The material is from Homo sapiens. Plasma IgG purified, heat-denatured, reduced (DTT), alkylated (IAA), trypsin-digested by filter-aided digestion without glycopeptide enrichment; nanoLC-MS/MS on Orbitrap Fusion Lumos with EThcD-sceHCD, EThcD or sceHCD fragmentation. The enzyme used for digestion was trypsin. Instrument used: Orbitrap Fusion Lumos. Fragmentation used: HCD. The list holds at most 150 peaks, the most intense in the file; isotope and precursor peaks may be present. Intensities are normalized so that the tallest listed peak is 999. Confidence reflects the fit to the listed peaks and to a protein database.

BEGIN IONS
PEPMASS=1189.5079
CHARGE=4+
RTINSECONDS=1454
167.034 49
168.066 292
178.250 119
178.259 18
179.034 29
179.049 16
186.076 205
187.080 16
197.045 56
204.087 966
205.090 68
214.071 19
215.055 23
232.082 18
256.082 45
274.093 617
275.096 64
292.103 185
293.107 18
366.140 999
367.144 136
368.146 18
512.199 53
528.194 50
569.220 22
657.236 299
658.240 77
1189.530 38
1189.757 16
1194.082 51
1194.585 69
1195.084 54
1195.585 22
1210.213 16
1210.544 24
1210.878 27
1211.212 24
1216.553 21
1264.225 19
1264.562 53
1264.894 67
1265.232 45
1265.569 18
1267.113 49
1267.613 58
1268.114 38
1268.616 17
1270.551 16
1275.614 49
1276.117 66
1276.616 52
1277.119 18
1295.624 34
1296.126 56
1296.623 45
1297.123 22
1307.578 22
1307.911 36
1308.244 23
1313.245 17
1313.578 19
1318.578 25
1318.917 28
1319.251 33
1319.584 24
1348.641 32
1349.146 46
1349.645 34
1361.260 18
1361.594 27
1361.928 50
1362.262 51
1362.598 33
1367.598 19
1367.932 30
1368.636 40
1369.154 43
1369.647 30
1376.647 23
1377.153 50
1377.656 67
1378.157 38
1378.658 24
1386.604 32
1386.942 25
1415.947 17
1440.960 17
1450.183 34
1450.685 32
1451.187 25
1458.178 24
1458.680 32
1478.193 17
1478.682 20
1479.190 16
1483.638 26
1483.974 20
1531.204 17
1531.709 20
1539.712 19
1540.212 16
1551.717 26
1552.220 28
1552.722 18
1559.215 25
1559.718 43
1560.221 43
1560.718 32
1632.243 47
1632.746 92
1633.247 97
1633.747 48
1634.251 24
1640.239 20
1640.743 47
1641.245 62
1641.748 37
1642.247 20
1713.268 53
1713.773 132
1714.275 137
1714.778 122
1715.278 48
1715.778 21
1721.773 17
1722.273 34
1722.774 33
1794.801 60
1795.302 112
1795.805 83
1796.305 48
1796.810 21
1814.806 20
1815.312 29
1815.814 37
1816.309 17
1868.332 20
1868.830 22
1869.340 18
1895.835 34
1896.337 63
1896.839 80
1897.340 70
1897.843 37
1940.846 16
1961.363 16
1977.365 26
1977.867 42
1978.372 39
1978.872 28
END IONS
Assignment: unidentified